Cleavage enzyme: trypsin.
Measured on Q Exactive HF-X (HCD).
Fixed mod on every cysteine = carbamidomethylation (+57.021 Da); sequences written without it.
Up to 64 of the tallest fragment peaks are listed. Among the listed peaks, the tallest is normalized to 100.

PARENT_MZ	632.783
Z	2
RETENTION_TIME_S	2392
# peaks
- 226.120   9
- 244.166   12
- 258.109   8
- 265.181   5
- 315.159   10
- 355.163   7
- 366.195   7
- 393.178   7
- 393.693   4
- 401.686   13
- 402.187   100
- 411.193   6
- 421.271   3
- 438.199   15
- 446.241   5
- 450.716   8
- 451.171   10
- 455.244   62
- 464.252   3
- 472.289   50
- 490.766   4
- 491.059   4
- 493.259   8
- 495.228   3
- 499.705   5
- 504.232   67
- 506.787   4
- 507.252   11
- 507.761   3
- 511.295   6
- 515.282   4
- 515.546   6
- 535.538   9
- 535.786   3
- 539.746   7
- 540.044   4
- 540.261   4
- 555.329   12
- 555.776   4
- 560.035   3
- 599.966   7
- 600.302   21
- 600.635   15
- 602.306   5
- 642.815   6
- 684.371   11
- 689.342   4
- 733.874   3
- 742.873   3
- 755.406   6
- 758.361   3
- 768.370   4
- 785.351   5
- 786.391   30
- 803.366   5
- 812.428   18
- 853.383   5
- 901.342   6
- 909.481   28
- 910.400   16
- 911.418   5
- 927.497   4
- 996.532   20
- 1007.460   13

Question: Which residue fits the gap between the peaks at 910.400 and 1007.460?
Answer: Delta = 97.060; match: proline (P) (residue mass 97.053).

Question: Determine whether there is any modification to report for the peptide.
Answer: Yes. Modification list: phosphorylation on T8.

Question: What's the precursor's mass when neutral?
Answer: (m/z − 1.00728) × 2 = 1263.551 Da.

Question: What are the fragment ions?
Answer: 472.29 (y4), 853.38 (y7 +AET(+79.97)), 910.40 (y8 +G), 1007.46 (y9 +P), 504.23 (y9^2), 539.75 (y10^2 +A), 258.11 (b3 +GEA), 355.16 (b4 +P), 555.33 (y5-98), 684.37 (y6-98), 755.41 (y7-98), 812.43 (y8-98), 909.48 (y9-98), 455.24 (y9-98^2), 495.23 (y9-18^2), 490.77 (y10-98^2), 226.12 (int APG)

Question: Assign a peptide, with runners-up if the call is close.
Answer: GEAPGAET(+79.97)PSLR, 99%

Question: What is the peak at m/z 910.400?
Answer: The annotation at m/z 910.400 is y8, which stands for the last 8 residues (GAETPSLR), charge 1+.

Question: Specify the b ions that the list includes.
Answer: b3 and b4.